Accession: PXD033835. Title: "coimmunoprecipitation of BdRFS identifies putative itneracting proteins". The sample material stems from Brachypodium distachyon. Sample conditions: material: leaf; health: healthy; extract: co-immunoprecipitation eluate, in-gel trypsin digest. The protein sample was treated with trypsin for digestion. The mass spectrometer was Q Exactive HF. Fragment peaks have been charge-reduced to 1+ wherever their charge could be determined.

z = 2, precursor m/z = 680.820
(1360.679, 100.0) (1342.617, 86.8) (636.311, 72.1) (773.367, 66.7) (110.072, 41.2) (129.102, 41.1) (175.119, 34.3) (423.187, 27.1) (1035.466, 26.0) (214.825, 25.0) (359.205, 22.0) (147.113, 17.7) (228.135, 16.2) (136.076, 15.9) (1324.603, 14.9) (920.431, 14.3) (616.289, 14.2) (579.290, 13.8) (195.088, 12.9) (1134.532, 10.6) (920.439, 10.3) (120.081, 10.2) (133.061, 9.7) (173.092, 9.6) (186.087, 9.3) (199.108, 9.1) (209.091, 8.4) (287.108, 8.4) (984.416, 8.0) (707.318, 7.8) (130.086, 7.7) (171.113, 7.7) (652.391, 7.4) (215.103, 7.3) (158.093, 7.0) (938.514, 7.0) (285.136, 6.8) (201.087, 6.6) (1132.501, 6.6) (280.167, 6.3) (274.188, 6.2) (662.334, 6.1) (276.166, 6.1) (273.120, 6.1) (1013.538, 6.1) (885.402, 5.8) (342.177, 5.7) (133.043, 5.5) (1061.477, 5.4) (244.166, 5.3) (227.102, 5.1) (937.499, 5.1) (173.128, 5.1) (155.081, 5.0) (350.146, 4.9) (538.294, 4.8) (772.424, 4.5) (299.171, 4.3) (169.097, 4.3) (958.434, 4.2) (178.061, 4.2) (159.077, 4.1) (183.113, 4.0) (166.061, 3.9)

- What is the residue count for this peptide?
  Peptide length = 12 residues.

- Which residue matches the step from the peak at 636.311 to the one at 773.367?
  Spacing 137.056 -> histidine (H), residue mass 137.059.

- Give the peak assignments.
  m/z 175.12: y1+ +R
m/z 359.21: y3+ +PS
m/z 579.29: y5+ +GY
m/z 636.31: y6+ +G
m/z 773.37: y7+ +H
m/z 920.44: y8+ +F
m/z 1035.47: y9+ +D
m/z 1134.53: y10+ +V
m/z 227.10: b2+ +EP
m/z 158.09: y1-NH3+
m/z 342.18: y3-NH3+
m/z 209.09: b2-H2O+
m/z 423.19: b4-H2O+
m/z 707.32: b6-H2O+
m/z 984.42: b9-H2O+
m/z 199.11: a2+
m/z 195.09: int. HG
m/z 215.10: int. VD
m/z 285.14: int. FH
m/z 110.07: Imm-H
m/z 120.08: Imm-F
m/z 136.08: Imm-Y

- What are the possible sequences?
  EPVDFHGGYPSR [secure, 99%]

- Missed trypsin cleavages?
  Zero missed sites.

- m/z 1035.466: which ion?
  What appears at m/z 1035.466 is y9+, namely the last 9 residues (DFHGGYPSR), charge 1+.